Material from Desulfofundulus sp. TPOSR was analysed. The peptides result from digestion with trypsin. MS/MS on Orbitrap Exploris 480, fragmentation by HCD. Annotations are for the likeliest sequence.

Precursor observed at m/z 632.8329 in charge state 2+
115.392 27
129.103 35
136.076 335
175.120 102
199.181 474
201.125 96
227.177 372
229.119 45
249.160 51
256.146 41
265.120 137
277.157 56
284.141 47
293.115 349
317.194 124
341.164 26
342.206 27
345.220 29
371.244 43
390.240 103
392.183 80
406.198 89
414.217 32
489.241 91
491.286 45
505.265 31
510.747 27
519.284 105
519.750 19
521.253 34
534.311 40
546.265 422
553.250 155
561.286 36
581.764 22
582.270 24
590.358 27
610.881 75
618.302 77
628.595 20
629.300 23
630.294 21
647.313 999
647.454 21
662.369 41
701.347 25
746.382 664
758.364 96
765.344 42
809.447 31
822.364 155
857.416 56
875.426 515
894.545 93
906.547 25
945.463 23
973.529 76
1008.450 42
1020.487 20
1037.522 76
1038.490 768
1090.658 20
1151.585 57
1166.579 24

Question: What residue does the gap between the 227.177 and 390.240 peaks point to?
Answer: A residue mass of 163.063, that of tyrosine (Y), matches the observed gap of 163.063.

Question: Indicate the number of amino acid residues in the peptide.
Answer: A total of 12 residues.

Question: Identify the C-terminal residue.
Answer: Residue: arginine (R).

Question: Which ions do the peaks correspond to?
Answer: 175.12 y1; 317.19 y3; 489.24 y5; 546.27 y6; 647.31 y7; 746.38 y8; 875.43 y9; 1038.49 y10; 519.75 y10++; 1151.59 y11; 227.18 b2; 390.24 b3; 519.28 b4; 265.12 y6-NH3++; 629.30 y7-H2O; 857.42 y9-H2O; 1020.49 y10-H2O; 510.75 y10-H2O++; 199.18 a2; 491.29 a4; 201.13 int. VT; 229.12 int. EV; 249.16 int. LY-CO; 277.16 int. LY; 293.12 int. YE; 392.18 int. YEV; 406.20 int. LYE; 505.27 int. LYEV; 136.08 imm. Y

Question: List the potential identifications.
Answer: LLYEVTGGDAAR - 99%

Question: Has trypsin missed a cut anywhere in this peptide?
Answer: None were missed.

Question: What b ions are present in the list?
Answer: b2, b3 and b4.

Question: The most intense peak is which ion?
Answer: mz=647.313; ion=y7; description=the last 7 residues (TGGDAAR), charge 1+

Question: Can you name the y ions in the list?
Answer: y1, y3, y5, y6, y7, y8, y9, y10 and y11.